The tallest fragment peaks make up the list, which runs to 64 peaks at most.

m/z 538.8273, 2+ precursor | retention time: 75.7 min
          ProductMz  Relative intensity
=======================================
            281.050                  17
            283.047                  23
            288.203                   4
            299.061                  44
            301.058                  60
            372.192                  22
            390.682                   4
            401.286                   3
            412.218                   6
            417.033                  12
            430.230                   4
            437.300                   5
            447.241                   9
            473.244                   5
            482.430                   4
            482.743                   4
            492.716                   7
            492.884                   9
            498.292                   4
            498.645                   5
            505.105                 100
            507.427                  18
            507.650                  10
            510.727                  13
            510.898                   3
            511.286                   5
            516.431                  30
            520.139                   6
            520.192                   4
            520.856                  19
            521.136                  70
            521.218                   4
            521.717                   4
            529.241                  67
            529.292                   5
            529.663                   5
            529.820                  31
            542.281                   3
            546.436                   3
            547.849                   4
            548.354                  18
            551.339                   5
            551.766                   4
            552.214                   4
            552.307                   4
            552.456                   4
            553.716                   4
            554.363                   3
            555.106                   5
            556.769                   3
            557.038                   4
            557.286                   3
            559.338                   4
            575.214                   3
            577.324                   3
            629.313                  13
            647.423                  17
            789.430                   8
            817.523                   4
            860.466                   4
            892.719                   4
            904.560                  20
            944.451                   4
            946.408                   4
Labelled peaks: 288.203 (y2 +LR), 401.286 (y3 +I), 548.354 (y4 +F), 647.423 (y5 +V), 817.523 (y7 +GL), 904.560 (y8 +S), 430.230 (b5), 529.292 (b6 +V), 412.218 (b5-H2O), 511.286 (b6-H2O), 529.820 (precursor-H2O++)
Candidates:
  TASGLVFILR	0.90
Modifications: none; Formula: C50H85N13O13; Theoretical neutral mass: 1075.6390 Da; Error: +1.0 ppm; Explained intensity: 15%; Bonds covered: 6 of 9; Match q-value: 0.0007; Source protein: Transmembrane 7 superfamily member 3 (TM7SF3, Q9NS93); Residues: 93-102; Taxon: Homo sapiens; Measured neutral mass: 1075.640 Da

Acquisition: The sample comes from Homo sapiens. HLA ligandomics of clear cell renal cell carcinoma tumors, paired non-tumor kidney tissue and benign tissues was used to find tumor-exclusive HLA-presented peptides. These were intersected with ccRCC-enriched pathway genes from transcriptomics to propose immunotherapy targets. The sample: material: tumor tissue; clinical group: clear cell renal cell carcinoma; extract: HLA class I peptides (W6/32 immunoprecipitation). Enzyme: none (no digestion step). Run on LTQ Orbitrap, fragmented with CID.